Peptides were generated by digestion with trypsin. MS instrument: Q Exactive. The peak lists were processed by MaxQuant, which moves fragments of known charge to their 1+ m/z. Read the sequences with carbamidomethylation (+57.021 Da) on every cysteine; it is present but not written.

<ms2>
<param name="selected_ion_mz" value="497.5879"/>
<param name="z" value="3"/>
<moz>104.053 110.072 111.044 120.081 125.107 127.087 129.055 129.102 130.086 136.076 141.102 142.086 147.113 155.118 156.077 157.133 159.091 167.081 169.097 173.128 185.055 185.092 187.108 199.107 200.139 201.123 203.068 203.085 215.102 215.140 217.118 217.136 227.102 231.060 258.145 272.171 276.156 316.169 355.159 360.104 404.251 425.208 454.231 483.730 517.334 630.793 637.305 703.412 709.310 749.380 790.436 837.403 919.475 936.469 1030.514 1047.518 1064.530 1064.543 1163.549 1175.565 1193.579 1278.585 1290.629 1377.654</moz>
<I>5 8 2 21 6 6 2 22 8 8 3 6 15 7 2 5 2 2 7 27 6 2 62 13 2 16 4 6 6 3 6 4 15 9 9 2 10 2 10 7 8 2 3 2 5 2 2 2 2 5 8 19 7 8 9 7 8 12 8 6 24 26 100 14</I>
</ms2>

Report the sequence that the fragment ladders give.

The precursor is at m/z 497.5879, its charge is 3+, and its neutral mass is 1489.742 Da.

With water plus a proton (19.018) as the starting point, the y ladder from the C-terminus reads:
y1 147.113: +128.095 = K
y2 276.156: +129.043 = E
y 837.403: +561.247 = residues left unassigned
y 936.469: +99.066 = V
y 1064.543: +128.074 = Q
y 1193.579: +129.036 = E
y 1290.629: +97.050 = P
y 1377.654: +87.025 = S
The last y ion falls 113.10 short of MH+, which corresponds to L/I

Combined: LSPEQV<561.247>EK. These steps give only the mass of each gap. Read L as L or I.

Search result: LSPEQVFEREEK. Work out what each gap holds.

561.247: FERE, 561.255 by calculation
The whole peptide comes to 1489.741 Da, against 1489.742 measured.

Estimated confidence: 99%
Peak identities: 147.113: y1 | 276.156: y2 | 837.403: y6 | 936.469: y7 | 1064.543: y8 | 1193.579: y9 | 1290.629: y10 | 1377.654: y11 | 201.123: b2 | 129.102: y1-H2O | 130.086: y1-NH3 | 258.145: y2-H2O | 1047.518: y8-NH3 | 1175.565: y9-H2O | 637.305: y10-NH3 2+ | 173.128: a2 | 167.081: internal-SP-H2O | 185.092: internal-SP | 199.107: internal-PE-CO | 227.102: internal-PE | 355.159: internal-PEQ | 454.231: internal-PEQV | 120.081: imm. F